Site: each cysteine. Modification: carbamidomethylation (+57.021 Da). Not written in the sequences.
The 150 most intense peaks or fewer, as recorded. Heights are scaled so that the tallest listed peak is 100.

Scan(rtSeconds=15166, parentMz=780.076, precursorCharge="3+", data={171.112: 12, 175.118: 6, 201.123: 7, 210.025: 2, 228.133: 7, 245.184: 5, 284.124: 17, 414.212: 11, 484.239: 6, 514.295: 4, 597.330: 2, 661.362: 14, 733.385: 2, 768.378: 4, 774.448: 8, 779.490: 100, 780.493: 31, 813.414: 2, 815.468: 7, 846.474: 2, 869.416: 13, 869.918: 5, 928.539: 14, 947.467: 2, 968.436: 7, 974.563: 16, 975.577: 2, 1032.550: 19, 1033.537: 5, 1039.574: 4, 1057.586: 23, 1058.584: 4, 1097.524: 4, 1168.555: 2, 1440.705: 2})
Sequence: ISPADLGNAEEAIELEREVGLL - fair; alternatively ISPADLGNAEEALELEREVGLL - speculative
Precursor neutral mass: 2337.206 Da
Assignments (best match): b2 (201.123); y2 (245.184); PAD internal (284.124); b5 (484.239); b6 (597.330); b8 (768.378); y7 (815.468); y8 (928.539); y9-H2O (1039.574); y9 (1057.586); y9+i (1058.584); b11 (1097.524); b12 (1168.555)

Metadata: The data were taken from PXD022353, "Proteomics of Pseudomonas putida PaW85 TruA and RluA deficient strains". Organism: Pseudomonas putida KT2440. Sample details: strain: PaW85 (KT2440 isogenic); material: whole cells; genotype: truA deletion; medium: M9 glucose + casamino acids; time: mid-log phase. The peptides result from digestion with trypsin. Run on LTQ Orbitrap XL.